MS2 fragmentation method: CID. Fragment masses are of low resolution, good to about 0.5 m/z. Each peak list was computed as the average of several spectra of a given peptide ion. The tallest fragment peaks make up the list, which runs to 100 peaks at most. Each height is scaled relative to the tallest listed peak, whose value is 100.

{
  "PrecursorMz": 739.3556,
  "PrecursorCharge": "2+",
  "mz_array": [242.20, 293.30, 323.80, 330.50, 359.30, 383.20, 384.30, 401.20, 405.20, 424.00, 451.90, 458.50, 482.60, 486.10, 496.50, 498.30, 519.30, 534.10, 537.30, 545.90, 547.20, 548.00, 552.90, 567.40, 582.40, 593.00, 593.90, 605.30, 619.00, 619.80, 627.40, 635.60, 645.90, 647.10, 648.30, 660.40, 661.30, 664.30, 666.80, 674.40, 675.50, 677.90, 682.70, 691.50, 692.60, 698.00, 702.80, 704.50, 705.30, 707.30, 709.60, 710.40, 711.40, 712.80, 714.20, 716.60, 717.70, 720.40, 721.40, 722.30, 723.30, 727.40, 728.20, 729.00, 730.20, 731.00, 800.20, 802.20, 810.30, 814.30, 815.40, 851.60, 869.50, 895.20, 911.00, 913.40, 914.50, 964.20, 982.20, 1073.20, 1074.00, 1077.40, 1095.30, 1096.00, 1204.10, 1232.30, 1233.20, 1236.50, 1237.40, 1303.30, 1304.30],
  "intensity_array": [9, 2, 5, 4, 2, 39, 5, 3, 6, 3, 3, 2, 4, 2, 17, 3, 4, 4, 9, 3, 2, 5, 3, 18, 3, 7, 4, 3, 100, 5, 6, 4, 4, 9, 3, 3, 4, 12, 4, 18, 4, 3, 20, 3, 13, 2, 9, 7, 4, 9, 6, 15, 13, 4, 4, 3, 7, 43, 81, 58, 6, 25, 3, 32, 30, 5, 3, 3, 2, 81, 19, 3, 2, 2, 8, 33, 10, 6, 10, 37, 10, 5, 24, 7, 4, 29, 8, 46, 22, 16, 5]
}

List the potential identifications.
LQYC(cam)VSC(cam)AIHAR
Chance of being right: 0.99

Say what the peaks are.
mz,ion
242.20,b2
383.20,y3
384.30,y3 iso1
405.20,b3
496.50,y4
537.30,y9²⁺ or a4
547.20,b4-H2O
567.40,y5
619.00,y10²⁺
647.10,b5-NH3
664.30,b5
682.70,y11²⁺
710.40,y6-NH3
727.40,y6
814.30,y7
815.40,y7 iso1
913.40,y8
914.50,y8 iso1
964.20,b8-H2O
982.20,b8
1073.20,y9
1074.00,y9 iso1
1077.40,b9-H2O
1095.30,b9
1232.30,b10
1233.20,b10 iso1
1236.50,y10
1237.40,y10 iso1
1303.30,b11
1304.30,b11 iso1

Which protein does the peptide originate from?
Small ribosomal subunit protein eS26A (rps2601, Q9UT56), residues 71 to 82.

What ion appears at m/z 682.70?
You are looking at y11²⁺ at m/z 682.70, which corresponds to the last 11 residues (QYCVSCAIHAR), charge 2+.

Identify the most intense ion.
You are looking at y10²⁺ at m/z 619.00, which corresponds to the last 10 residues (YCVSCAIHAR), charge 2+.